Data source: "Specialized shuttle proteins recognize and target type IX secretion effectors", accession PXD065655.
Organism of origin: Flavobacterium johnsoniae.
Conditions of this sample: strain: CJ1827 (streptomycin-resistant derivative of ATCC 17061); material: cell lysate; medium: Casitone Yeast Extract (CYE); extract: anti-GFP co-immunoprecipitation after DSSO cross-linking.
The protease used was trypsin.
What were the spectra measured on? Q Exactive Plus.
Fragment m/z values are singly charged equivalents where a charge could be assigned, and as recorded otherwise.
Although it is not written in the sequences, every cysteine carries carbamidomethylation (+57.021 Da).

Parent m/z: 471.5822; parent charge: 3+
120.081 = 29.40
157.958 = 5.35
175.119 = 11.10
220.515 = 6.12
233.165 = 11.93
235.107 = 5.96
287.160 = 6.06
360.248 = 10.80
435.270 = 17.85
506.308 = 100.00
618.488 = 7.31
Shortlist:
* LFDFNNGVAFIR (fairly confident, 90%)
Modified residues: none; Monoisotopic mass: 1411.7248 Da; Precursor error: -0.0 ppm; Share of listed intensity explained: 80%; Residues the ladder does not order: L1-V8, F10-I11
Labelled peaks:
ion	m/z
y1	175.119
y3	435.270
y4	506.308
a2	233.165
imm. F	120.081